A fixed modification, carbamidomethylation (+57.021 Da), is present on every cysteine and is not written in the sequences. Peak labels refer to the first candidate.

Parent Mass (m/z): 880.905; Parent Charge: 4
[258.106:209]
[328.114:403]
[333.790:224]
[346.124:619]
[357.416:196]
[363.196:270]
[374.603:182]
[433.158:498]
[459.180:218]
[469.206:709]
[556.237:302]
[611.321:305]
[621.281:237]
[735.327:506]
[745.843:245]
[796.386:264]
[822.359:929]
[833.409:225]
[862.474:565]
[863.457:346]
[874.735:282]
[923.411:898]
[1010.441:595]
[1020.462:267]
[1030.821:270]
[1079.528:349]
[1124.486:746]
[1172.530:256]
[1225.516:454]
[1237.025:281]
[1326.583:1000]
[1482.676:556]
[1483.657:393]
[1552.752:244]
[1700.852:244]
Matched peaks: {"y_12": 1326.583, "y_7": 822.359, "y_8": 923.411, "y_10": 1124.486, "PQDQ internal": 469.206, "b_3": 346.124, "y_9": 1010.441, "y_14": 1482.676, "y_6": 735.327, "b_4": 433.158, "y_11": 1225.516, "b_3-H2O": 328.114, "y_3": 363.196, "y_5": 621.281}
Plausible peptides:
1) [+42.0106]-SSESPQDQPQKEQISNNVGVTTNSTSNEETSR (highly likely, 90%)
Mods: acetylation on the N-terminus
Elemental formula: C139H226N44O63
Share of listed intensity explained: 59%
Cleavages seen: 12 of 31
Protein match: RNA polymerase-associated protein LEO1 (LEO1, P38439)

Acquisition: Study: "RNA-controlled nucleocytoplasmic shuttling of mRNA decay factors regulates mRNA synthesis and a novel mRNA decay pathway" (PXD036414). The sample was taken from Saccharomyces cerevisiae. Conditions of this sample: treatment: anti-FLAG pull-down (bait Xrn1-FLAG); extract: SDS-PAGE in-gel tryptic digest. Proteolysis: trypsin. The spectra come from Q Exactive, and fragmentation was by HCD.